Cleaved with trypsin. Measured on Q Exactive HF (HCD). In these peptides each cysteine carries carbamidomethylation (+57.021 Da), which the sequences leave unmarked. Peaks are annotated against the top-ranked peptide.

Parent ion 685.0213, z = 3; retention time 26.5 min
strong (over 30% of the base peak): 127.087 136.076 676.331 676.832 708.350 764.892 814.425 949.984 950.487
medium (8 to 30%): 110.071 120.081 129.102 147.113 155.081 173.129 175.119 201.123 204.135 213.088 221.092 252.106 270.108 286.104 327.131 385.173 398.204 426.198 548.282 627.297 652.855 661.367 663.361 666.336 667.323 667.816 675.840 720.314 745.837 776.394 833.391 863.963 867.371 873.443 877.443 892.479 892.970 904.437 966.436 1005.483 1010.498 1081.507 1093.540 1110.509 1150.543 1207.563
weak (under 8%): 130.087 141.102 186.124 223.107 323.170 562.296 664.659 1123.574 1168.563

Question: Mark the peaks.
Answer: {"y1": 147.113, "y7": 873.443, "y8": 1010.498, "y9^2": 562.296, "y11^2": 708.350, "y12^2": 764.892, "y13^2": 814.425, "y14^2": 863.963, "y16^2": 949.984, "b2": 155.081, "b3": 270.108, "b4": 327.131, "b5": 426.198, "y1-H2O": 129.102, "y1-NH3": 130.087, "a2": 127.087, "a5": 398.204, "int(PD)": 213.088, "immonium H": 110.071, "immonium Y": 136.076, "y16^2 13C": 950.487}

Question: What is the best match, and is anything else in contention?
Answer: GPDGVVLYELHSRPEQEK
Confidence: 0.90

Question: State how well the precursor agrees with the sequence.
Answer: The deviation from the calculated m/z of 685.0165 is +7.0 ppm.

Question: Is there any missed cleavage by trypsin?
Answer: No site was missed.